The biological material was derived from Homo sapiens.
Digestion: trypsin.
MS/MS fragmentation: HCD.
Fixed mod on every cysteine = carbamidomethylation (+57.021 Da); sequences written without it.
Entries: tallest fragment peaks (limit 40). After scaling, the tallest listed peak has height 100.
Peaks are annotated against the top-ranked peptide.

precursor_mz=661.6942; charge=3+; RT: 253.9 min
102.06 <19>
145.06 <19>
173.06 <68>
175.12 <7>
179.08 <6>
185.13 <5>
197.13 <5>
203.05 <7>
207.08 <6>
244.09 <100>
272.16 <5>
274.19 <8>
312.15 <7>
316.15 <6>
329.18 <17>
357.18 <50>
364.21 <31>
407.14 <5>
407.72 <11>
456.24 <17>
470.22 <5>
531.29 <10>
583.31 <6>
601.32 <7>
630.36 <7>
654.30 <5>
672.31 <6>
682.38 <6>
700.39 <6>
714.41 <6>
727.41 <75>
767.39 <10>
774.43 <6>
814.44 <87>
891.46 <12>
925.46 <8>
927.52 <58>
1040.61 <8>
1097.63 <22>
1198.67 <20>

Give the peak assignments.
  102.06 immonium E
  145.06 a1
  173.06 b1
  175.12 y1
  185.13 AL internal
  197.13 PV internal
  244.09 b2
  272.16 LTG internal
  274.19 y2
  316.15 VDT internal
  329.18 a3
  357.18 b3
  364.21 y6++
  407.72 y7++
  456.24 b4
  531.29 y4
  630.36 y5
  727.41 y6
  767.39 b7-H2O
  814.44 y7
  925.46 b9-H2O
  927.52 y8
  1040.61 y9
  1097.63 y10
  1198.67 y11

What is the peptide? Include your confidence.
(+43.01)-EALVDTLTGILSPVQEVR, very high, 99%